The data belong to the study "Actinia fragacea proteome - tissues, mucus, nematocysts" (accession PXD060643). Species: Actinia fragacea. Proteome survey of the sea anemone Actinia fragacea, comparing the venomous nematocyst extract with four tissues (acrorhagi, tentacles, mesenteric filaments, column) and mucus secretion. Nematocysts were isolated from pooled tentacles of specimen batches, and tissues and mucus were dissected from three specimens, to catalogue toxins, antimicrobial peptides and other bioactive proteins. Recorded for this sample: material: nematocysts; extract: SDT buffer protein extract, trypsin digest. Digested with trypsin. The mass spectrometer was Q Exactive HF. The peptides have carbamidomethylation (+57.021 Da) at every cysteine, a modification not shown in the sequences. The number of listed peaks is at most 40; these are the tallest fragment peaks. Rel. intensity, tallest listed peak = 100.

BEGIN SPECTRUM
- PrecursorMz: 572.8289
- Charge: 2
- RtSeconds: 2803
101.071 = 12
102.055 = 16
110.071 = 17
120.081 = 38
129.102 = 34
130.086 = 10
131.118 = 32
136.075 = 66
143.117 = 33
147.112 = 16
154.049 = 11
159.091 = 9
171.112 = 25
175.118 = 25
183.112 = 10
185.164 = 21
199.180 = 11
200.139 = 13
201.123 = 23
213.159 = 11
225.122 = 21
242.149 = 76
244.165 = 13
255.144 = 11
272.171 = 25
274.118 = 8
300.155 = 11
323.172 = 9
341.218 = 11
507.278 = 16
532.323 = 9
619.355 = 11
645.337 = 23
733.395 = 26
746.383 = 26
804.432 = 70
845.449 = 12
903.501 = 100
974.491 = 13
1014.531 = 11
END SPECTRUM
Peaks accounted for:
- 175.12: y1 +R
- 272.17: y2 +P
- 532.32: y4 +FI
- 619.36: y5 +S
- 733.40: y6 +N
- 804.43: y7 +A
- 903.50: y8 +V
- 242.15: b2 +IQ
- 341.22: b3 +V
- 255.14: y2-17
- 1014.53: y9-17
- 507.28: y9-18(2+)
- 225.12: b2-17
- 143.12: VA-28 internal
- 171.11: VA internal
- 101.07: imm Q
- 120.08: imm F
Likeliest peptide: IQVANSFIPR
Certainty: 99%
Not ruled out: none
Calculated mass: 1143.6400 Da; Cleavages seen: 7 of 9; Measured neutral mass: 1143.643 Da; Stretches of unproven order: I1-Q2, F7-I8